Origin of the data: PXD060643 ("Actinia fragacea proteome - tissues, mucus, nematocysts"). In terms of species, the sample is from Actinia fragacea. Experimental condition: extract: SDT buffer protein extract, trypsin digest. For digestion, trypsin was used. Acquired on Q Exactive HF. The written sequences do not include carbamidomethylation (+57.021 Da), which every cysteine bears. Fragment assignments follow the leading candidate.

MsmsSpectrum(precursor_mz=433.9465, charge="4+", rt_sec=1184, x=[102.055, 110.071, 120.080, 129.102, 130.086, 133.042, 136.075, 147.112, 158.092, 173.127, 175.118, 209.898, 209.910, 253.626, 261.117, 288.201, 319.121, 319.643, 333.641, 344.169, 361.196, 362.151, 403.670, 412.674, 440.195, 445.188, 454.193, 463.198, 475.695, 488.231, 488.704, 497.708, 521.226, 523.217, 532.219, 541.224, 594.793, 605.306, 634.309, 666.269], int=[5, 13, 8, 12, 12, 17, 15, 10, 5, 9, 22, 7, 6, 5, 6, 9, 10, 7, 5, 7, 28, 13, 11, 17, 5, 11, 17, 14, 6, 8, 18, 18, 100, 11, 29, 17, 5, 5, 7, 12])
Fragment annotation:
175.118 → y1
361.196 → y2
521.226 → y3
261.117 → y3^2
634.309 → y4
666.269 → b5
333.641 → b5^2
362.151 → b6^2
412.674 → b7^2
463.198 → b8^2
158.092 → y1-17
344.169 → y2-17
403.670 → b7-18^2
454.193 → b8-18^2
497.708 → b9-18^2
541.224 → b10-18^2
133.042 → a1
110.071 → imm(H)
Call: CDRPHGTTSSICWR, probability 99%
Theoretical neutral mass: 1731.7570 Da
Precursor error: -0.0 ppm
Explained intensity: 61%
Bond coverage: 8 of 13
Order taken from the database: C1-H5